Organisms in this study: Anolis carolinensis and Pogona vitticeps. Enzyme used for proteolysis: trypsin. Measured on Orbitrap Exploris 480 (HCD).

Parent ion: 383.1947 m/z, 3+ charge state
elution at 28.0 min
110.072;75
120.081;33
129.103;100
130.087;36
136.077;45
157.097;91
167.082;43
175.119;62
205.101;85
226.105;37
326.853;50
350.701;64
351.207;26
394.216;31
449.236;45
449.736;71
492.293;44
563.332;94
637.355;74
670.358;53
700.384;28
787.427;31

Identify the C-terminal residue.
Arginine, written R.

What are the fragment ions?
mz,ion
175.12,y1
492.29,y4
563.33,y5
700.38,y6
350.70,y6^2
787.43,y7
394.22,y7^2
449.24,y8-H2O^2
449.74,y8-NH3^2
205.10,a2
110.07,H immonium
120.08,F immonium

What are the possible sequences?
1. TMQSHAAVFR | 0.99

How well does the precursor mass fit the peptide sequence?
From the calculated m/z, 383.1941, an error of +1.6 ppm follows.